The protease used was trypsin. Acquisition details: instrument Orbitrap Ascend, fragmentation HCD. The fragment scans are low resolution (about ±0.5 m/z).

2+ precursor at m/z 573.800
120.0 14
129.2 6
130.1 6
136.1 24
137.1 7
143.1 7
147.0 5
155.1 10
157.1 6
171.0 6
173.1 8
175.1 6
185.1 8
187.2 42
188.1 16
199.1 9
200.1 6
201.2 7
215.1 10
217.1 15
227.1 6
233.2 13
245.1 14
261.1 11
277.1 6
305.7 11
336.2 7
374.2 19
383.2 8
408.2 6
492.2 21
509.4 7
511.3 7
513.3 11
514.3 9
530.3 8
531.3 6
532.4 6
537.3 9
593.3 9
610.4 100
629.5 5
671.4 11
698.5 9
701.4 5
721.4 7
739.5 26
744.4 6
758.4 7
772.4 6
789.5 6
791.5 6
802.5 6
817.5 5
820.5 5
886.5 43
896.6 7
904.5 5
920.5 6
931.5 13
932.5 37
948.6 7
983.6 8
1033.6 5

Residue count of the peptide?
It contains 9 residues.

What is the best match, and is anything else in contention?
IM[Oxidation]FEVQDLK[Label:13C(6)15N(2)] (confidence 0.95)

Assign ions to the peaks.
y1 = 155.1; y3 = 383.2; y4 = 511.3; y5 = 610.4; y5^2 = 305.7; y6 = 739.5; y7 = 886.5; y8 = 1033.6; b2 = 261.1; b3 = 408.2; b4 = 537.3; y5-NH3 = 593.3; y6-H2O = 721.4; a2 = 233.2; Imm-F = 120.0

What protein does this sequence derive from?
Cytoplasmic dynein 1 heavy chain 1 (DYNC1H1, Q14204), residues 2341 to 2349.

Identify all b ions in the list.
b2, b3 and b4.

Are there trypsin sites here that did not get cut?
The peptide contains none.